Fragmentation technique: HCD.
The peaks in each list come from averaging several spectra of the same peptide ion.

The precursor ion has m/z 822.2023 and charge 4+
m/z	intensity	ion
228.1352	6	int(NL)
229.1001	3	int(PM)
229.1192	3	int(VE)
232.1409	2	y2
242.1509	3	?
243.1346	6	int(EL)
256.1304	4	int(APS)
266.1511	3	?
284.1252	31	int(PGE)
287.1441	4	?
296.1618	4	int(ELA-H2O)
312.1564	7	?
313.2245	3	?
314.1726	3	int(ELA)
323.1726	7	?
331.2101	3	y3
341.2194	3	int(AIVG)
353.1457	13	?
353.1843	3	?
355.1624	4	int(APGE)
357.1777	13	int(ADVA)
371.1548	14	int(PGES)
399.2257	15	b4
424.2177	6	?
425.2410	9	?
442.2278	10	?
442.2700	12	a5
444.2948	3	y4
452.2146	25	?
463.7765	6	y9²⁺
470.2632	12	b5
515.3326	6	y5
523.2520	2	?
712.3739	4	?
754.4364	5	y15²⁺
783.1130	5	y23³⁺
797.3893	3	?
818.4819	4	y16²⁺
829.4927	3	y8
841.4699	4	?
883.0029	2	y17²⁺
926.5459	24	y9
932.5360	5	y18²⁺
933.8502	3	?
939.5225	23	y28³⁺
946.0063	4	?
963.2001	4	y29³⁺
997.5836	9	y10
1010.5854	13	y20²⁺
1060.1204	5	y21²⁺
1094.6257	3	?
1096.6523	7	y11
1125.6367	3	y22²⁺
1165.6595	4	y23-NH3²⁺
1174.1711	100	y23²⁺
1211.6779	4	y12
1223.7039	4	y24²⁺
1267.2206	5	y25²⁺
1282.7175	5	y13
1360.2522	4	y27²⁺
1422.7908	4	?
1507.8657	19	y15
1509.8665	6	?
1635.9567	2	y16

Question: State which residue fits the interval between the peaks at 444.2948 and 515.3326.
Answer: The observed gap, 71.0378, agrees with the residue mass of alanine (A), 71.0371.

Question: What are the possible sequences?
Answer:
1) GVELAPGESVPMVGVVEKPKADVAPSNLAIVGR: 0.99

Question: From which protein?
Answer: UTP--glucose-1-phosphate uridylyltransferase (galU, P0AEP3), residues 185 to 217.

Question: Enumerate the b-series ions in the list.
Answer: b4 and b5.

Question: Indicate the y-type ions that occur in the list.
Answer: y2, y3, y4, y5, y8, y9, y10, y11, y12, y13, y15, y16, y17, y18, y20, y21, y22, y23, y24, y25, y27, y28 and y29.

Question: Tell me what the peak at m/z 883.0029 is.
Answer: m/z 883.0029, ion y17²⁺, the last 17 residues (EKPKADVAPSNLAIVGR), charge 2+.